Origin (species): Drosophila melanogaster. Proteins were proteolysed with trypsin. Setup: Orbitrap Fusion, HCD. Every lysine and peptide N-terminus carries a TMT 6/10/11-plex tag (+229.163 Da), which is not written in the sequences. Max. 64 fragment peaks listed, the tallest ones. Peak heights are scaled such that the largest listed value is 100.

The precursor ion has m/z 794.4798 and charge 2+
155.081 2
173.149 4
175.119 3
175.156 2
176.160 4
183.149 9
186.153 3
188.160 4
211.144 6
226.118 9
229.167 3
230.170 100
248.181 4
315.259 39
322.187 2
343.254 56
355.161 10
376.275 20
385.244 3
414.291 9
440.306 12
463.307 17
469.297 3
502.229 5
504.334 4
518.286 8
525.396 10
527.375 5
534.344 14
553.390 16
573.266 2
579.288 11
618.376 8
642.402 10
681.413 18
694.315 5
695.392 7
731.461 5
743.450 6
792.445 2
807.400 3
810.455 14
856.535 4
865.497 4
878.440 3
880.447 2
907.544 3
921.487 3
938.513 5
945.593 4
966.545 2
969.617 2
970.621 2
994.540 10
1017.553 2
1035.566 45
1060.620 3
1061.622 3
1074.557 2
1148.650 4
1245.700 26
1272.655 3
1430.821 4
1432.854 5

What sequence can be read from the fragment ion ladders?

The precursor at m/z 794.4798 with charge 2+ has a neutral mass of 1586.945 Da.

The y ladder begins at 19.018 (water plus a proton) and is read from the C-terminus:
y1 376.275: +357.257 = K(+229.16)
y2 463.307: +87.032 = S
y3 534.344: +71.037 = A
y4 681.413: +147.069 = F
y5 810.455: +129.042 = E
y6 938.513: +128.058 = Q
y7 1035.566: +97.053 = P
y8 1148.650: +113.084 = L/I
y9 1245.700: +97.050 = P
From the final y ion to the full peptide (MH+): 342.25 = L/I with the terminal +229.16

b series (read from the N-terminus; start 1.007, a proton):
b1 343.254: +342.247 = L/I with the terminal +229.16
b2 440.306: +97.052 = P
b3 553.390: +113.084 = L/I
b? 907.544: +354.154 = an unread stretch

Matched peptide: LPLPQEFASK. Calculated mass: 1586.944 Da. Caveat: nothing in these steps tells L from I.

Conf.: firm
Peak labels:
- 183.15: PL-CO internal
- 211.14: PL internal
- 226.12: PQ internal
- 230.17: tag ion
- 315.26: a1
- 343.25: b1
- 355.16: PQE internal
- 376.28: y1
- 440.31: b2
- 463.31: y2
- 502.23: PQEF internal
- 518.29: y7++
- 525.40: a3
- 534.34: y3
- 553.39: b3
- 573.27: PQEFA internal
- 681.41: y4
- 792.45: y5-H2O
- 810.46: y5
- 907.54: b6
- 921.49: y6-NH3
- 938.51: y6
- 1017.55: y7-H2O
- 1035.57: y7
- 1148.65: y8
- 1245.70: y9